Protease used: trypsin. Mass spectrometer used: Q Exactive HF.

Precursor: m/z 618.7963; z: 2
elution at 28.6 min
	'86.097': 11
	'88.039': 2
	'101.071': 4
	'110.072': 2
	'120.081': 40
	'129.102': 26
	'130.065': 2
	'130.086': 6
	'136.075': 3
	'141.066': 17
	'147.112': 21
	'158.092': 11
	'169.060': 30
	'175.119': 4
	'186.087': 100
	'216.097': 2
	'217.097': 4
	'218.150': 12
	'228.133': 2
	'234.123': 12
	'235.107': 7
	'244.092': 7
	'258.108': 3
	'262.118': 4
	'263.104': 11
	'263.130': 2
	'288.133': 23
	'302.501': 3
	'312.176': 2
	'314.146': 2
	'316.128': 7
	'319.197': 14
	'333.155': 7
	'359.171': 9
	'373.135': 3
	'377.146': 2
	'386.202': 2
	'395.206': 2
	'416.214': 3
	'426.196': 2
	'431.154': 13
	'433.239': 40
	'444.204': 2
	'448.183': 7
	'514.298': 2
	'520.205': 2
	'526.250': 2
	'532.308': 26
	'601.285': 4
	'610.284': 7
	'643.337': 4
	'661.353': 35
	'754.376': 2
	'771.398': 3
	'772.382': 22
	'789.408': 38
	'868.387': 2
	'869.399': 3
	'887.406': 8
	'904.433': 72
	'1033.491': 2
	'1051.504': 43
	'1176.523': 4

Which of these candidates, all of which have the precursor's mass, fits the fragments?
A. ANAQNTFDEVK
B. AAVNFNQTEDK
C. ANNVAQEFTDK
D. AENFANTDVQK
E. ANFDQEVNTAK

E.

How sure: secure, 99%
Annotation:
- 147.112: y1
- 218.150: y2
- 319.197: y3
- 433.239: y4
- 532.308: y5
- 661.353: y6
- 789.408: y7
- 395.206: y7++
- 904.433: y8
- 1051.504: y9
- 526.250: y9++
- 186.087: b2
- 333.155: b3
- 448.183: b4
- 129.102: y1-H2O
- 130.086: y1-NH3
- 416.214: y4-NH3
- 514.298: y5-H2O
- 643.337: y6-H2O
- 771.398: y7-H2O
- 772.382: y7-NH3
- 386.202: y7-H2O++
- 887.406: y8-NH3
- 444.204: y8-NH3++
- 1033.491: y9-H2O
- 169.060: b2-NH3
- 316.128: b3-NH3
- 431.154: b4-NH3
- 158.092: a2
- 610.284: precursor-NH3++
- 216.097: internal NT
- 234.123: internal NF-CO
- 235.107: internal FD-CO
- 244.092: internal DQ
- 258.108: internal QE
- 262.118: internal NF
- 263.104: internal FD
- 373.135: internal DQE
- 377.146: internal NFD
- 520.205: internal FDQE
- 88.039: D immonium
- 101.071: Q immonium
- 120.081: F immonium